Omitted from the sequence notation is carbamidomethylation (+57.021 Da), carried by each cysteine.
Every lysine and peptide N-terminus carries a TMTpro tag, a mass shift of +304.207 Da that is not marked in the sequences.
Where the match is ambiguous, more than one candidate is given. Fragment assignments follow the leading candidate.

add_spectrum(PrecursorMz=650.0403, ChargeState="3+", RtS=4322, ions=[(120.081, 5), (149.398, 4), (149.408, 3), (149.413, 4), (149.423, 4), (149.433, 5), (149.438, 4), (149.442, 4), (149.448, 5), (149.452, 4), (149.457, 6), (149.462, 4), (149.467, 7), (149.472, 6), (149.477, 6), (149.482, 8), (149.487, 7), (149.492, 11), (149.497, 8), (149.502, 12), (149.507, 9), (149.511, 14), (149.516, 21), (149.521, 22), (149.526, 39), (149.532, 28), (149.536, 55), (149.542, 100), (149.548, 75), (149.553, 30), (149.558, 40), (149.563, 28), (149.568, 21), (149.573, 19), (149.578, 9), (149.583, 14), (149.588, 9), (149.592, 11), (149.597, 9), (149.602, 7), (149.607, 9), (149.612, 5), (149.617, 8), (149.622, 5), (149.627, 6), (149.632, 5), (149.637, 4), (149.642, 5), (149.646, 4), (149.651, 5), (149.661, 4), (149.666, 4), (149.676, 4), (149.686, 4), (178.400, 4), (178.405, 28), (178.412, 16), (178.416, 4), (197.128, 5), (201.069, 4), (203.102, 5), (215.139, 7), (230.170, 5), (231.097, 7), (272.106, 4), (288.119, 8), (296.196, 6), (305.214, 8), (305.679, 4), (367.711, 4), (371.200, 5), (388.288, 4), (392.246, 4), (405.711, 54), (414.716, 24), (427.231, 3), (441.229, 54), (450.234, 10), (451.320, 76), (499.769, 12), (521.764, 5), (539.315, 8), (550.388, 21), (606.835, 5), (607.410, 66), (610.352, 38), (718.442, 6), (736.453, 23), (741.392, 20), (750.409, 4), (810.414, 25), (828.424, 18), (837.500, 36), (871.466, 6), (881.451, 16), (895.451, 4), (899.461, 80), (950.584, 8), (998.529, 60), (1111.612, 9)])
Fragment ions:
451.320 → y1
550.388 → y2
607.410 → y3
736.453 → y4
837.500 → y5
950.584 → y6
392.246 → b1
539.315 → b2
610.352 → b3
741.392 → b4
828.424 → b5
899.461 → b6
998.529 → b7
1111.612 → b8
718.442 → y4-18
810.414 → b5-18
881.451 → b6-18
871.466 → a6
288.119 → int TEG
120.081 → Imm-F
305.214 → cleaved tag
Hits:
1. SFAMSAVITEGVK (99%)
Mods: only the fixed ones | Bond coverage: 12 of 12 | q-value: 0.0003 | Stretches of unproven order: none

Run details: Material from Homo sapiens was analysed. Conditions of this sample: strain: HCT116; material: cell lysate; extract: soluble fraction after 48-58 °C heat gradient; multiplexed treatments: water control, O-acetyl-ADP-ribose, ADP-ribose, nicotinamide, NAD, AMP (1 mM each). Peptides were generated by digestion with trypsin. Fragment spectra were generated by HCD and measured on Orbitrap Fusion Lumos.